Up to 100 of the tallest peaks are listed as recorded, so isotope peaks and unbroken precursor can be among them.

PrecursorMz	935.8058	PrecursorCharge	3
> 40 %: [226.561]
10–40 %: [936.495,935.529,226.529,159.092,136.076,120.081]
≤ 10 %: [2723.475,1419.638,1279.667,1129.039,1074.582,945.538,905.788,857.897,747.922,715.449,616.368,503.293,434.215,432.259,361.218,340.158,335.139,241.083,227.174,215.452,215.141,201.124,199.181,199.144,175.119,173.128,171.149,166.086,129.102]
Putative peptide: LLEEIM(+15.99)QIYTNYGFETEVIAASVR
Confidence: 90%
Other candidates: none close
PTMs: oxidation on M6
Calculated mass: 2804.3942 Da
Precursor error: +0.5 ppm
Matched intensity: 28%
Measured neutral mass: 2804.396 Da
Residues whose order the peaks leave open: E3-F14, T16-E17, S22-V23
Assignments:
- imm. F, 120.081
- imm. Y, 136.076
- y1, 175.119
- a2, 199.181
- b2, 227.174
- y3, 361.218
- y4, 432.259
- y5, 503.293
- y6, 616.368
- y7, 715.449
- y9, 945.538
- y10, 1074.582

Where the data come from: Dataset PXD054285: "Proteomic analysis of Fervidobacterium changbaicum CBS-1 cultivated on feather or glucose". Biological source: Fervidobacterium changbaicum. Sample conditions: strain: CBS-1; genome: CP026721. Protease used: trypsin. Measured on Orbitrap Exploris 480.